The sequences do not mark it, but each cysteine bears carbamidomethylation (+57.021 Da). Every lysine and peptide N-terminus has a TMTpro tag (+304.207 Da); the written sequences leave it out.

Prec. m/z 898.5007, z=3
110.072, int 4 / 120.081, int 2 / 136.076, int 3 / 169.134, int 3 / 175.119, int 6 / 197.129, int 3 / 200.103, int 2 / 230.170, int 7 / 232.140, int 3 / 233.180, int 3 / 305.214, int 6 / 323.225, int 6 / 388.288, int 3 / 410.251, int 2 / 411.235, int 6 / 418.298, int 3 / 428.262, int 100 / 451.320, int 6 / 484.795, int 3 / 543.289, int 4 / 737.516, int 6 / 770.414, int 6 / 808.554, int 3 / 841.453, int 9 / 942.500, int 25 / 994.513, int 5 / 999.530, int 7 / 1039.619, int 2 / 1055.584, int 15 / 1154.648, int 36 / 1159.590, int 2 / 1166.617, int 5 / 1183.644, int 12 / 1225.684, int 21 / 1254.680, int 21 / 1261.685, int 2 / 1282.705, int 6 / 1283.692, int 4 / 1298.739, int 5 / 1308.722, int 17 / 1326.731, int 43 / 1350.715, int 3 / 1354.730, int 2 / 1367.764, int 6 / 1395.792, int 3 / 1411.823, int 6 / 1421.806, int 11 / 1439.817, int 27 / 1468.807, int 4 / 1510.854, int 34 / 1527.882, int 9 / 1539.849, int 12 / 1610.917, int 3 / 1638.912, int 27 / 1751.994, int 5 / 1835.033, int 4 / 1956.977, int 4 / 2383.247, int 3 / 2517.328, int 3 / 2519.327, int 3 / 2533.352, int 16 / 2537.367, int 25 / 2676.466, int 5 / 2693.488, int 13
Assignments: y1 = 175.119; y2 = 232.140; y4 = 428.262; y5 = 543.289; y7 = 770.414; y8 = 841.453; y9 = 942.500; y10 = 1055.584; y11 = 1183.644; y12 = 1254.680; y13 = 1367.764; y14 = 1468.807; y15 = 1539.849; y19 = 1956.977; b1 = 737.516; b2 = 808.554; b3^2+ = 484.795; b4 = 1039.619; b5 = 1154.648; b6 = 1225.684; b7 = 1326.731; b8 = 1439.817; b9 = 1510.854; b10 = 1638.912; b11 = 1751.994; y4-18 = 410.251; y4-17 = 411.235; y11-17 = 1166.617; b7-18 = 1308.722; b8-18 = 1421.806; b12-18 = 1835.033; a7 = 1298.739; a8 = 1411.823; a10 = 1610.917; parent = 2693.488; internal PV-28 = 169.134; internal PV = 197.129; internal AQ = 200.103; cleaved tag = 305.214
Leading candidate: KACADATLAQITANIDPVGR
Confidence in the match: 99%
Modifications: only the fixed ones
Elemental formula: C103[13C]14H199N29[15N]4O36S
Calculated monoisotopic mass: 2692.4827 Da
Precursor error: -0.9 ppm
Cleavages seen: 17 of 19
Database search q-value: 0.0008
Organism: Python bivittatus
Observed mass: 2692.480 Da
Order not shown by the fragments: N14-I15, P17-V18

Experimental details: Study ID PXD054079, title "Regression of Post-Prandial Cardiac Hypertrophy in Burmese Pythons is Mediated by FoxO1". The material is from Python bivittatus. Sample conditions: material: heart ventricle tissue; mixed: pooled feeding timepoints (TMT multiplex). Protein cleavage by trypsin. Instrument for these spectra: Q Exactive HF-X. Peaks come from MaxQuant's processed lists, in which most multiply charged fragments are given as 1+.